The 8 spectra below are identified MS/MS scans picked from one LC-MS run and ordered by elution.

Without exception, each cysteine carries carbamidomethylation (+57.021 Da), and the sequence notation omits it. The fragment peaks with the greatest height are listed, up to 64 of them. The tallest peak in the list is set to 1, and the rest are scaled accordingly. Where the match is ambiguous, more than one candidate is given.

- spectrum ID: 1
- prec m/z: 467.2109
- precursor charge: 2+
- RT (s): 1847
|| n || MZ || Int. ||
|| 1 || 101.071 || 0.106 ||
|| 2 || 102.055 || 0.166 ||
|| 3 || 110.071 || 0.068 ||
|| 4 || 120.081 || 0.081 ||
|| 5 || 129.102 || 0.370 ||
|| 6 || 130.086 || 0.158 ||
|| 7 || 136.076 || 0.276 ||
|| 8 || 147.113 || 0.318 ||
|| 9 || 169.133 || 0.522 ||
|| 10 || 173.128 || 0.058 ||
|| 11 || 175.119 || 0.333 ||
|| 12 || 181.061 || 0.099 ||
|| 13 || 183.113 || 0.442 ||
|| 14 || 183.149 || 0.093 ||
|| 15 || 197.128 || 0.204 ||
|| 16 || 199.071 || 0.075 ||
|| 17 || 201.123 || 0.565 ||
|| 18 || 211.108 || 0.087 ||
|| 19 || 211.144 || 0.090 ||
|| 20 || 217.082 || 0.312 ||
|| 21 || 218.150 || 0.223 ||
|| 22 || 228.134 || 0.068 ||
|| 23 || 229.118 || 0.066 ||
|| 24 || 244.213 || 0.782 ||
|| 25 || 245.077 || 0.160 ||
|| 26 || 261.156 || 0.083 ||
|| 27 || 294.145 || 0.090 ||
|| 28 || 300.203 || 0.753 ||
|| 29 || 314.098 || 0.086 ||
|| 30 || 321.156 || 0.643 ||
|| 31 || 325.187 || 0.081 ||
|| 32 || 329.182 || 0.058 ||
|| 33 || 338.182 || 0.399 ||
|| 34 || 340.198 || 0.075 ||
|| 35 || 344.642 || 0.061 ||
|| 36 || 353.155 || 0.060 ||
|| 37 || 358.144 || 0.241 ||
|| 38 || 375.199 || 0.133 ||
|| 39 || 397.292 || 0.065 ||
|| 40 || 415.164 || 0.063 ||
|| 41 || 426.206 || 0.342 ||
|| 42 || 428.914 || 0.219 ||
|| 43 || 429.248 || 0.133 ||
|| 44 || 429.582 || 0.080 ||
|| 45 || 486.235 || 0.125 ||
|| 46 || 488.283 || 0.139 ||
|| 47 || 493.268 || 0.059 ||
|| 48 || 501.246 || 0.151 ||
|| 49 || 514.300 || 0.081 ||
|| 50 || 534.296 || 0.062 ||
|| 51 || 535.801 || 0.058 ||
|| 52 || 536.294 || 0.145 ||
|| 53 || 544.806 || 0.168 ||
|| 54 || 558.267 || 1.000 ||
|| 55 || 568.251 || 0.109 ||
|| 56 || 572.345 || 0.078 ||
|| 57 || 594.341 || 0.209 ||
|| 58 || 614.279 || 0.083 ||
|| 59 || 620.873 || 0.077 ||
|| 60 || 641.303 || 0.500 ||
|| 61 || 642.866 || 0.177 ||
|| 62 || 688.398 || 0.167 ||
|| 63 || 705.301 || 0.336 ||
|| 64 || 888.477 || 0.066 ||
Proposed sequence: EVM[Oxidation]GYYR
Conf.: 0.99
Mods: oxidation on M3 | Calculated monoisotopic mass: 932.4062 Da | Mass error: +1.1 ppm
Annotation:
y1 175.119
y2 338.182
y3 501.246
y4 558.267
y5 705.301
y5^2 353.155
b2 229.118
y2-17 321.156
y5-64 641.303
y5-17^2 344.642
b2-18 211.108
b3-18 358.144
b4-18 415.164
a1 102.055
a2 201.123
imm(Y) 136.076

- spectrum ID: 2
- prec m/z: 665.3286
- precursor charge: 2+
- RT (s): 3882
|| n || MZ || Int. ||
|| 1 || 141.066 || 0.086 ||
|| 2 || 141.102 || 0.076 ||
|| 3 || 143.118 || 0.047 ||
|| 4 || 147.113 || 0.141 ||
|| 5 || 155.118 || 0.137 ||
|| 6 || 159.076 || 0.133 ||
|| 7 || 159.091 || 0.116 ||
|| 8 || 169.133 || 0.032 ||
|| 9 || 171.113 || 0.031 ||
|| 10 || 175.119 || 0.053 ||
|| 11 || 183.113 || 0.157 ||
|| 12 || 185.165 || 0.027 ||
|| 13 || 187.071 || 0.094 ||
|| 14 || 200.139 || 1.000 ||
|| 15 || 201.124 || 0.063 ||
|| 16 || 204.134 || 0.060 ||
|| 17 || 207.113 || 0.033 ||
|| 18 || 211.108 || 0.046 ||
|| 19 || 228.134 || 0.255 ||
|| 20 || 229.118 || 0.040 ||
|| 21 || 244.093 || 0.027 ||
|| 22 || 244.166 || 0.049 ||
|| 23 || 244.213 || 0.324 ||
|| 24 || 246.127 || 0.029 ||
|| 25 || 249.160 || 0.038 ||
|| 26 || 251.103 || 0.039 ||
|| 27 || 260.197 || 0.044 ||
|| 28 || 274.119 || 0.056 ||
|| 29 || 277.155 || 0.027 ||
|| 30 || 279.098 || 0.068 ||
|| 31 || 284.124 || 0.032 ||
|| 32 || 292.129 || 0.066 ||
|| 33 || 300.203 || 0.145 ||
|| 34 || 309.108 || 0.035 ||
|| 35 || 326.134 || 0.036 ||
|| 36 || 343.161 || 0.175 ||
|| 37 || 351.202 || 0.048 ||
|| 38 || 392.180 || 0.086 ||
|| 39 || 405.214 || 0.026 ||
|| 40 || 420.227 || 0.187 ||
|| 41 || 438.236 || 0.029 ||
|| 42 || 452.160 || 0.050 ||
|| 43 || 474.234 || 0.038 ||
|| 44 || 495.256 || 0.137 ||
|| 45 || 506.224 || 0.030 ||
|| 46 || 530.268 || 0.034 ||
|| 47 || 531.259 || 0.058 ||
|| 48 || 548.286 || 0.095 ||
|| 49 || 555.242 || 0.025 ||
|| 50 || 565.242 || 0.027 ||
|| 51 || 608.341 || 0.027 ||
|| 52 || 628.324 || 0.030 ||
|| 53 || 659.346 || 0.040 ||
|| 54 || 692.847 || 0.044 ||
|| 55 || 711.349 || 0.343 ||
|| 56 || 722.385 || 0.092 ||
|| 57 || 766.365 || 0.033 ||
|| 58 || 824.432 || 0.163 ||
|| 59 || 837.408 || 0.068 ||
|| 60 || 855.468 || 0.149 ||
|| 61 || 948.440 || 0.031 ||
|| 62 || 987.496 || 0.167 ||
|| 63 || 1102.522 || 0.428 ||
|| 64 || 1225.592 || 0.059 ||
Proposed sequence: NIDYIYQCLK
Conf.: 0.99
Mods: only the fixed ones | Calculated monoisotopic mass: 1328.6435 Da | Mass error: -0.6 ppm
Annotation:
y1 147.113
y2 260.197
y3 420.227
y4 548.286
y5 711.349
y6 824.432
y7 987.496
y8 1102.522
b2 228.134
b3 343.161
b4 506.224
y4-17 531.259
b2-17 211.108
b3-17 326.134
a2 200.139
internal ID-28 201.124
internal ID 229.118
internal CL-28 246.127
internal YI-28 249.160
internal DY-28 251.103
internal CL 274.119
internal YI 277.155
internal DY 279.098
internal YQ 292.129
internal IDY 392.180
internal IYQ 405.214
internal YQC 452.160
internal DYIY 555.242
internal IYQC 565.242
Likely interfering peptide: GEDWKWDDQDGGIGSFGK, charge 3, m/z 666.29; its peaks: b2 187.071, y2 204.134, y3 351.202, y4 438.236, y5 495.256, y6 608.341, y8 722.385, y9 837.408

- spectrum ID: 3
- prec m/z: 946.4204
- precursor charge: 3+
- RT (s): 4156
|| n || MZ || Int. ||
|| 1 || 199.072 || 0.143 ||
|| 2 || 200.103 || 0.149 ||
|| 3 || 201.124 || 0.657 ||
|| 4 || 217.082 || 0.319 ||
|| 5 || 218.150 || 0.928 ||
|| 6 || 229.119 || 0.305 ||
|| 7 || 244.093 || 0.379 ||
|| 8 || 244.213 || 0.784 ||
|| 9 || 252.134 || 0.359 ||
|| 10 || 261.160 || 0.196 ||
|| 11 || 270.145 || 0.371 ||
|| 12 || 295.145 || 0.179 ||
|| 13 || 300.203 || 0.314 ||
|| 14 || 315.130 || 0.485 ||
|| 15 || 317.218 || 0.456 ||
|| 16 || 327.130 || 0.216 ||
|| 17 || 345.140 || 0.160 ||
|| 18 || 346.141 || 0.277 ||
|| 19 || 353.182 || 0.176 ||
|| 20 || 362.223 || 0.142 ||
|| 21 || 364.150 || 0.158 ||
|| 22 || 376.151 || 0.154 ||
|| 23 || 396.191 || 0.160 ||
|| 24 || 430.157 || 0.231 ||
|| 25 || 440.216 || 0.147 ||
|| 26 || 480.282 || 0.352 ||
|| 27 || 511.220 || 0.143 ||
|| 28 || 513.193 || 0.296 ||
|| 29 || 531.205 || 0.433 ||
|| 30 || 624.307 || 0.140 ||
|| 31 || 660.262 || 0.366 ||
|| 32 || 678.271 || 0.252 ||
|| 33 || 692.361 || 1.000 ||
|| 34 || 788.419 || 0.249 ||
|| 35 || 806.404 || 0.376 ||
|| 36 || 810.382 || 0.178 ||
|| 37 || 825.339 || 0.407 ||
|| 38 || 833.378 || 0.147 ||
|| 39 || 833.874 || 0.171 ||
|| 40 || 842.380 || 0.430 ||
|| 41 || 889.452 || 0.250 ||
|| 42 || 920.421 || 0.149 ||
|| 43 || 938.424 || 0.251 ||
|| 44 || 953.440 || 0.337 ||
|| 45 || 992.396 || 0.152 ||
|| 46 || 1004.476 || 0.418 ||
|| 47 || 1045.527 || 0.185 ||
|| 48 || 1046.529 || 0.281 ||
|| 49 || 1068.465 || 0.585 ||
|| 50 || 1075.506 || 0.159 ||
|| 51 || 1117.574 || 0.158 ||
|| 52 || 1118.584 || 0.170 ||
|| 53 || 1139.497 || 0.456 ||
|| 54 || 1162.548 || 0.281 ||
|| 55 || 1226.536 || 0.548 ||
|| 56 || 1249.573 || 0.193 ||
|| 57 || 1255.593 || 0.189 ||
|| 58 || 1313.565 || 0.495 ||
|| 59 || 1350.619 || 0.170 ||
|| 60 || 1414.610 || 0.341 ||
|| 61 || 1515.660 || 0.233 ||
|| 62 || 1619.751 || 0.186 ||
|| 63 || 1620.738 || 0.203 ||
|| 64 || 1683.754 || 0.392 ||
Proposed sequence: DAQDTFFLSEPATTSSADM[Oxidation]NPDYVAK
Conf.: 0.99
Mods: oxidation on M19 | Calculated monoisotopic mass: 2836.2385 Da | Mass error: +0.3 ppm
Annotation:
y2 218.150
y3 317.218
y4 480.282
y6 692.361
y7 806.404
y8 953.440
y9 1068.465
y10 1139.497
y11 1226.536
y12 1313.565
y13 1414.610
y14 1515.660
y16 1683.754
y16^2 842.380
b3 315.130
b4 430.157
b5 531.205
b6 678.271
b7 825.339
b8 938.424
y2-17 201.124
y10-64 1075.506
y12-64 1249.573
y13-64 1350.619
y16-64 1619.751
y16-64^2 810.382
y16-18^2 833.378
y16-17^2 833.874
b5-18 513.193
b6-18 660.262
b8-18 920.421
internal DT-18 199.072
internal AQ 200.103
internal DT 217.082
internal QD 244.093
internal PAT-18 252.134
internal FL 261.160
internal PAT 270.145
internal FF 295.145
internal NPD 327.130
internal QDT 345.140
internal DTF-18 346.141
internal DTF 364.150
internal PDY 376.151
internal TFF 396.191
internal DTFF 511.220

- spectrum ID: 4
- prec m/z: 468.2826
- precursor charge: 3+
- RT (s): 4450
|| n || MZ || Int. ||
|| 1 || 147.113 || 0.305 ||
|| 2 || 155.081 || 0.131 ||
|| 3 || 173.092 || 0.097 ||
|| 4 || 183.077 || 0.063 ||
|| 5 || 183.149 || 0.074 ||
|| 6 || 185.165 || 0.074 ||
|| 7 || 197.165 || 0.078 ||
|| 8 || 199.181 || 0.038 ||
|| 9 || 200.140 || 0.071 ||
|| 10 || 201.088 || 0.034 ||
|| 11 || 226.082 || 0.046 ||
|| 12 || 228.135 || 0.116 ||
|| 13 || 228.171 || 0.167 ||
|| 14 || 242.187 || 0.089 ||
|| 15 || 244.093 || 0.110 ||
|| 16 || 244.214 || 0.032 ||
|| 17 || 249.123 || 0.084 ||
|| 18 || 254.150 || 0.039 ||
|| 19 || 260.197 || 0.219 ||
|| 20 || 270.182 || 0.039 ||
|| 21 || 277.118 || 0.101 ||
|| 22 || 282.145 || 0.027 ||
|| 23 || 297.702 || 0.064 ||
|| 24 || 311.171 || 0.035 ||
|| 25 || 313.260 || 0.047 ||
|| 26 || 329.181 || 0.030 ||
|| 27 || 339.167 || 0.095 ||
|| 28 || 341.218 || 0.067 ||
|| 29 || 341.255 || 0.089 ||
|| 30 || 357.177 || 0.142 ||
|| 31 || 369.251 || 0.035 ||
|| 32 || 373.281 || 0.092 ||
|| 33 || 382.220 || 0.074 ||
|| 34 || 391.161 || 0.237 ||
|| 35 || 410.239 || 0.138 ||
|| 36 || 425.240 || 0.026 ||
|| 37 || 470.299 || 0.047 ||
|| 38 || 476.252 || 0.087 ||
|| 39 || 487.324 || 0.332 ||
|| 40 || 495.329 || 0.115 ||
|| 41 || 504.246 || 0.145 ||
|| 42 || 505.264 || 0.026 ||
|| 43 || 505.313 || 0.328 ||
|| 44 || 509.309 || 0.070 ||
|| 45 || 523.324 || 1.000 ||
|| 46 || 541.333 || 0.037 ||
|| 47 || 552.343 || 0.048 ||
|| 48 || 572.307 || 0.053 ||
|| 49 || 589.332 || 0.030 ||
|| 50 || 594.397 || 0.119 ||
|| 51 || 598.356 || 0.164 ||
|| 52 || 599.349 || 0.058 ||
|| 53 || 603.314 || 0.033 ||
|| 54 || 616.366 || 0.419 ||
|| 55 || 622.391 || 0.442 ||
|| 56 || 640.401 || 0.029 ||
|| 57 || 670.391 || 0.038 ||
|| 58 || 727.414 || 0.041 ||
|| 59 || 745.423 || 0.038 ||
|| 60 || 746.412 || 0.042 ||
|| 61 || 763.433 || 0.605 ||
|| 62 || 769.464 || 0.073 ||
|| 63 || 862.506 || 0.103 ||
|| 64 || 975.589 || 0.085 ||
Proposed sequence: EAVKLVFENLLK
Conf.: 0.99
Mods: none | Calculated monoisotopic mass: 1401.8232 Da | Mass error: +2.0 ppm
Annotation:
y1 147.113
y2 260.197
y3 373.281
y4 487.324
y5 616.366
y6 763.433
y6^2 382.220
y7 862.506
y8 975.589
y9^2 552.343
b2 201.088
b5 541.333
b6 640.401
y2-18 242.187
y4-17 470.299
y5-18 598.356
y6-18 745.423
y6-17 746.412
b2-18 183.077
b3-18 282.145
b4-18 410.239
b5-18 523.324
b6-18 622.391
b7-18 769.464
a2 173.092
internal NL-28 200.140
internal EN-18 226.082
internal NL 228.135
internal VK 228.171
internal EN 244.093
internal FE-28 249.123
internal FE 277.118
internal ENL-18 339.167
internal NLL 341.218
internal VKL 341.255
internal ENL 357.177
internal FEN 391.161
internal FENL 504.246

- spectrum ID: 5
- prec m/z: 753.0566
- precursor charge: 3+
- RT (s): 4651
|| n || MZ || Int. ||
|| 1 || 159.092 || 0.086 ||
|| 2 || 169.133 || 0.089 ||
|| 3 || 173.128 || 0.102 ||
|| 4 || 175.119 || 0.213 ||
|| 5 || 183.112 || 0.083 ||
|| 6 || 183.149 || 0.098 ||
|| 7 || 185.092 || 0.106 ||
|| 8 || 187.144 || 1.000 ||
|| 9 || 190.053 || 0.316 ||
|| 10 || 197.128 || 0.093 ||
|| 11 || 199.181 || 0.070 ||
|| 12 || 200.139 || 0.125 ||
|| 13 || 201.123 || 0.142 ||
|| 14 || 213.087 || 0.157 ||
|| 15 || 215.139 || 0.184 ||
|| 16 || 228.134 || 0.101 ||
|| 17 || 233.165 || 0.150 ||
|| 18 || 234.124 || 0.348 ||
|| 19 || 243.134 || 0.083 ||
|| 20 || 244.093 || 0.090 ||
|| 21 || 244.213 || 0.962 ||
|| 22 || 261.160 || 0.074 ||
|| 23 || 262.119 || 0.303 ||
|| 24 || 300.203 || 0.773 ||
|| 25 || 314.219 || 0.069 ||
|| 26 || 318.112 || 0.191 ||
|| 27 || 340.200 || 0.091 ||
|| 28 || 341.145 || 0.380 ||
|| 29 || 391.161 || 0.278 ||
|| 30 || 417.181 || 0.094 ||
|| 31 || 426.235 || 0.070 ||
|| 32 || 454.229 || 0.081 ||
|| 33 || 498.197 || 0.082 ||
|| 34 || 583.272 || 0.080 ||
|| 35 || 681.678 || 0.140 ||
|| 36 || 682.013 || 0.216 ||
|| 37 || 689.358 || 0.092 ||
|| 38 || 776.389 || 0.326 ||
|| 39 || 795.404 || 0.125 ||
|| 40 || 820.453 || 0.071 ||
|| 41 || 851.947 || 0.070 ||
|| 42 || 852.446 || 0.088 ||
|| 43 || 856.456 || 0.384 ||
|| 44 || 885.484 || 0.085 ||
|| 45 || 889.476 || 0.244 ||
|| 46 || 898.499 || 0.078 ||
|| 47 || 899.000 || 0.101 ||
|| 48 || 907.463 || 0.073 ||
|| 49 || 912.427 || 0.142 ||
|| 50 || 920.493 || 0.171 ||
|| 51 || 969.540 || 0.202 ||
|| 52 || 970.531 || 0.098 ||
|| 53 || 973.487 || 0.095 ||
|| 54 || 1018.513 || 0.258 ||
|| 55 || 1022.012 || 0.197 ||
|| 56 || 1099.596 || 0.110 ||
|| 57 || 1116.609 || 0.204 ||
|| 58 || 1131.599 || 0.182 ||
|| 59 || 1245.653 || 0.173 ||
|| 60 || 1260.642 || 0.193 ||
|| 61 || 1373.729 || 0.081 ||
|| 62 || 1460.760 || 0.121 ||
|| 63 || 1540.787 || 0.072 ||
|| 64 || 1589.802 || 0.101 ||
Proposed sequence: TIPDQIESLELELSEEQKR
Conf.: 0.99
Mods: none | Calculated monoisotopic mass: 2256.1485 Da | Mass error: -0.2 ppm
Annotation:
y1 175.119
y5 689.358
y6 776.389
y7 889.476
y8 1018.513
y9 1131.599
y10 1260.642
y11 1373.729
y12 1460.760
y13 1589.802
y13^2 795.404
y14^2 851.947
y16^2 973.487
y17^2 1022.012
y17^3 681.678
b2 215.139
y15-17^2 907.463
b2-18 197.128
a2 187.144
internal PDQ 341.145
internal IPDQ 454.229
internal PDQIE 583.272
y17^3 isotope 682.013
y14^2 isotope 852.446

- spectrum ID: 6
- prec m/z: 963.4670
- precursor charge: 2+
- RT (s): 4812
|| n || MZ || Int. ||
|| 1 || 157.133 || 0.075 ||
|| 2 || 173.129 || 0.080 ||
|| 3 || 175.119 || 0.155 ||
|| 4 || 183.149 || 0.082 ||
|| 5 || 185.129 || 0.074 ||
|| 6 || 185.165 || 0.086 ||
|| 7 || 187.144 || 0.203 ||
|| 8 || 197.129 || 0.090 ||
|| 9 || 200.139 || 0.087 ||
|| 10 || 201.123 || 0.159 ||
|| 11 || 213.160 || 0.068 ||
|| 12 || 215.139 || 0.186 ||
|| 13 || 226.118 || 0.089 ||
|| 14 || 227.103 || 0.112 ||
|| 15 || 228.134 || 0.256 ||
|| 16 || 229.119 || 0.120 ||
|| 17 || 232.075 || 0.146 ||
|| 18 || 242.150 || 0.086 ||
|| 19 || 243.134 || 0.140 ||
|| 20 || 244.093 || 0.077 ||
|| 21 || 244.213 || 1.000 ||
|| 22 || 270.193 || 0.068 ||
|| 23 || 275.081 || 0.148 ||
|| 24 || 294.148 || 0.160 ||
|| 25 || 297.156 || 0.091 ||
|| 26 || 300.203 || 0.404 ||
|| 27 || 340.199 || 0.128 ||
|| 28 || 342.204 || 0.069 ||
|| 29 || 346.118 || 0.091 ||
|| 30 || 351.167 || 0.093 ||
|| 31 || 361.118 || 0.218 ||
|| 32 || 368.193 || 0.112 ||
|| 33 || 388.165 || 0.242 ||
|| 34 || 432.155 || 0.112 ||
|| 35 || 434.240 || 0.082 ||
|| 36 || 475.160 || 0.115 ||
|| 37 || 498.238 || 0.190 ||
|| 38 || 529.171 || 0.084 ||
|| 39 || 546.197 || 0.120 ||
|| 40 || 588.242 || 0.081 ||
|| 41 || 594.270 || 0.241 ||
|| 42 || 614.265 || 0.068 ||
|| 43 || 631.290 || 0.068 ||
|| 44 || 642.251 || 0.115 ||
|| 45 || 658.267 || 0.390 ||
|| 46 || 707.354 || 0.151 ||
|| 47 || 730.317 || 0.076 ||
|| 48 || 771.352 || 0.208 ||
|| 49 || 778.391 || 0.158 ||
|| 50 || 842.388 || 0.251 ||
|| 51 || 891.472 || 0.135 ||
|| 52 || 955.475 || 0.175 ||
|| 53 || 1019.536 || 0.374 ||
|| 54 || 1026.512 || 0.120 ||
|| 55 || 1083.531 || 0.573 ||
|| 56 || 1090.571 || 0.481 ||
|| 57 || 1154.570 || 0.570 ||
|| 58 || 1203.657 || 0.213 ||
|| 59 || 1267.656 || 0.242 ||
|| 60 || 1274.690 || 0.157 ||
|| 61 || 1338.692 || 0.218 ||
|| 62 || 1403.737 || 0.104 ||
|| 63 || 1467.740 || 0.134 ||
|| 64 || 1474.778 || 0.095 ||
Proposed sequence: LNCAEALAGALAICGFM[Oxidation]K
Conf.: 0.99
Mods: oxidation on M17 | Calculated monoisotopic mass: 1924.9209 Da | Mass error: -0.8 ppm
Annotation:
y2 294.148
y4 498.238
y5 658.267
y6 771.352
y7 842.388
y8 955.475
y9 1026.512
y10 1083.531
y11 1154.570
y12 1267.656
y13 1338.692
y14 1467.740
b2 228.134
b3 388.165
b5 588.242
y4-64 434.240
y5-64 594.270
y6-64 707.354
y7-64 778.391
y8-64 891.472
y10-64 1019.536
y11-64 1090.571
y12-64 1203.657
y13-64 1274.690
y14-64 1403.737
y15-64 1474.778
b6-17 642.251
a2 200.139
internal LAG 242.150
internal NCA 346.118
internal CAE 361.118
internal CAEA 432.155
internal NCAE 475.160

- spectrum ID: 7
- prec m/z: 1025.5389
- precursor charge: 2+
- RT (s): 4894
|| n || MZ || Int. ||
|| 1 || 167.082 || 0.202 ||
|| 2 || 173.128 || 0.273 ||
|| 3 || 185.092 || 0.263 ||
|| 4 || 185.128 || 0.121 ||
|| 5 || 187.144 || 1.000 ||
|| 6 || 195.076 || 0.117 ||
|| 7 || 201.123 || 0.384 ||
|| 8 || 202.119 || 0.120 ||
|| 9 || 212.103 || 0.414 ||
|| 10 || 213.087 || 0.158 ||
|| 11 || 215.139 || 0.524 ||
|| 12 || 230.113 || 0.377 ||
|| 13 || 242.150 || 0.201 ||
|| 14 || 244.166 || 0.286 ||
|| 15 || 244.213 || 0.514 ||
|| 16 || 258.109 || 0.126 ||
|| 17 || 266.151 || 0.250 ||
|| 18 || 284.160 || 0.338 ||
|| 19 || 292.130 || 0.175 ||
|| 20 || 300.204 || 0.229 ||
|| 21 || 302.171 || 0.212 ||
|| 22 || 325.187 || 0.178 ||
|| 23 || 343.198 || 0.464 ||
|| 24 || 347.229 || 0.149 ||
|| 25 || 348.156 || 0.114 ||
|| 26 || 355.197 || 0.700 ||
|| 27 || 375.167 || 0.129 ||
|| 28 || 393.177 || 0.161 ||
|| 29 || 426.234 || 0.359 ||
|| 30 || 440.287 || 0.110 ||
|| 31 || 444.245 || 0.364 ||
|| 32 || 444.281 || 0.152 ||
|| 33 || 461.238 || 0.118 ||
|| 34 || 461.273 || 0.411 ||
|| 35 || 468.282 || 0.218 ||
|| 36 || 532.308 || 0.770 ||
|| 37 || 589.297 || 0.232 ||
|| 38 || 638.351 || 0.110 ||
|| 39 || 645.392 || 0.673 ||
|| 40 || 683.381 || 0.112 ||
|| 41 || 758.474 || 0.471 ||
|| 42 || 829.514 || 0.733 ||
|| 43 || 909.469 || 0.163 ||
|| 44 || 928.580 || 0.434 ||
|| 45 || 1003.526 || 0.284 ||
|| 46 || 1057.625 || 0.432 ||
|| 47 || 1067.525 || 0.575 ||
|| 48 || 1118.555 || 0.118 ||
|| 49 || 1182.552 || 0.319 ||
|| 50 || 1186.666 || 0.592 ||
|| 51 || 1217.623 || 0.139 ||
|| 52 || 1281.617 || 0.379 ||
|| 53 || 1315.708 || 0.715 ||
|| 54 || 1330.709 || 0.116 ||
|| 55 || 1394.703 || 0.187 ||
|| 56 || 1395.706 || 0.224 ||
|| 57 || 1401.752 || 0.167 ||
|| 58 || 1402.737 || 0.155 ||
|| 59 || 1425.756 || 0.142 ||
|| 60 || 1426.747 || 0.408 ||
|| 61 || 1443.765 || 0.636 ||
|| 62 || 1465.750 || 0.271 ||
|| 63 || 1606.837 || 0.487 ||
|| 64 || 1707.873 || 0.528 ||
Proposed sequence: TLQTYQEEEVALLANSLK
Conf.: 0.99
Mods: none | Calculated monoisotopic mass: 2049.0630 Da | Mass error: +0.1 ppm
Annotation:
y3 347.229
y4 461.273
y5 532.308
y6 645.392
y7 758.474
y8 829.514
y9 928.580
y10 1057.625
y11 1186.666
y12 1315.708
y13 1443.765
y14 1606.837
y15 1707.873
b2 215.139
b3 343.198
b4 444.245
y13-18 1425.756
y13-17 1426.747
y16-18^2 909.469
b3-18 325.187
b4-18 426.234
b5-18 589.297
a2 187.144
internal SL-28 173.128
internal AL 185.128
internal SL 201.123
internal QT-28 202.119
internal QT-18 212.103
internal QT 230.113
internal LQ 242.150
internal QE 258.109
internal YQ 292.130
internal QTY-18 375.167
internal QTY 393.177

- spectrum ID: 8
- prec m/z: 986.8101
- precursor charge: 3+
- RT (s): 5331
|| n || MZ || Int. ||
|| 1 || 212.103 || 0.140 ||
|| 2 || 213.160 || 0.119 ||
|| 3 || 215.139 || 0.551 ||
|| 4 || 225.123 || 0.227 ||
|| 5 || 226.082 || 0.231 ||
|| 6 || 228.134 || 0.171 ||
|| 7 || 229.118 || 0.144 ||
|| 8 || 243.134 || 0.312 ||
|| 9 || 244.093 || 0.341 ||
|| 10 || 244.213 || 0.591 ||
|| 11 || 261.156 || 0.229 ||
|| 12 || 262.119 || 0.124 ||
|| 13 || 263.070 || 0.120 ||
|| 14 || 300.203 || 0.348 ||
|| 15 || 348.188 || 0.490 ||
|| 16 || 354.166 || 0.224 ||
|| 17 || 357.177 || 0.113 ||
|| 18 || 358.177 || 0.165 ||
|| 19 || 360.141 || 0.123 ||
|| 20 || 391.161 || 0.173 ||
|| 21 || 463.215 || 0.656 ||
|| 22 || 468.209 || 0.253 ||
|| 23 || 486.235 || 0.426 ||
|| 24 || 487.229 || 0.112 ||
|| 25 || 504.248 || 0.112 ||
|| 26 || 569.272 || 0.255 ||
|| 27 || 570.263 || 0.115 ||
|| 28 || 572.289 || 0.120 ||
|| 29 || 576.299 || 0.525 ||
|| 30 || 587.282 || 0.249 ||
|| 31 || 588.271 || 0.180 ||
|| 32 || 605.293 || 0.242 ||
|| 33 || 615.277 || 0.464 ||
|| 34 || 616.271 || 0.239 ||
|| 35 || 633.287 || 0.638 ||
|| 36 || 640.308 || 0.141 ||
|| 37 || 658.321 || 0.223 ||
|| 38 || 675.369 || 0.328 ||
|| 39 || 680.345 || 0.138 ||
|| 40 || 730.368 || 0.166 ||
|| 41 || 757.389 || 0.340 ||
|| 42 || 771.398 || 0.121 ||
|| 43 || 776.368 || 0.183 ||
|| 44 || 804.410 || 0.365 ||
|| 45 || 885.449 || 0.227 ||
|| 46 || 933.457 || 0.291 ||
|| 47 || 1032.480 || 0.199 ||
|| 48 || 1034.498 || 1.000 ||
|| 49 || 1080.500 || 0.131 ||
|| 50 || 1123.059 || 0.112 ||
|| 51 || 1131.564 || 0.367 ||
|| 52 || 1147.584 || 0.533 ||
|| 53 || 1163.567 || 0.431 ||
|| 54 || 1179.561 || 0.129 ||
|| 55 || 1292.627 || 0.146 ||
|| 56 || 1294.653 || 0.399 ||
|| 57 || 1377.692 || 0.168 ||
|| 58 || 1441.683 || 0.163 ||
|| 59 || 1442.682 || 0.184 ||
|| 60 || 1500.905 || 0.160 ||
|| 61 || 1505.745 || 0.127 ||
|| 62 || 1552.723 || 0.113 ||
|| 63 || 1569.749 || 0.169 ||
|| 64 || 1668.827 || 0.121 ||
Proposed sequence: ELENFPPYQTAVQM[Oxidation]FLTEEVIDSNK
Conf.: 0.99
Mods: oxidation on M14 | Calculated monoisotopic mass: 2957.4005 Da | Mass error: +2.7 ppm
Annotation:
y2 261.156
y3 348.188
y4 463.215
y5 576.299
y6 675.369
y7 804.410
y8 933.457
y9 1034.498
y10 1147.584
y11 1294.653
y12 1441.683
y13 1569.749
y14 1668.827
y20^2 1163.567
b2 243.134
b5 633.287
y12-64 1377.692
y13-64 1505.745
y13-17 1552.723
y13-18^2 776.368
y20-64^2 1131.564
b2-18 225.123
b3-18 354.166
b4-18 468.209
b5-18 615.277
a2 215.139
a5 605.293
internal VI 213.160
internal EN-18 226.082
internal VQ 228.134
internal EV 229.118
internal EN 244.093
internal NF 262.119
internal LEN 357.177
internal PPY 358.177
internal TEE 360.141
internal ENF 391.161
internal PPYQ 486.235
internal LENF 504.248
internal PPYQT 587.282
internal PPYQTA 658.321
y12 isotope 1442.682

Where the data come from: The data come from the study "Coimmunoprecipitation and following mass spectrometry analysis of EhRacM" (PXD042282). The origin of the sample is Entamoeba histolytica HM-1:IMSS. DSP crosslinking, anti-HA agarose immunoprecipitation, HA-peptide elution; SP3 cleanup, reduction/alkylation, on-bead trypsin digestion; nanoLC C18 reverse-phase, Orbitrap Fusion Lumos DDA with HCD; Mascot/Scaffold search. Recorded for this sample: strain: HM-1:IMSS; material: trophozoites; genotype: empty vector (pEhEx-HA mock); treatment: DSP crosslinking; medium: BIS medium; extract: anti-HA co-immunoprecipitation eluate. Cleavage enzyme: trypsin. The spectra were recorded on Orbitrap Fusion Lumos.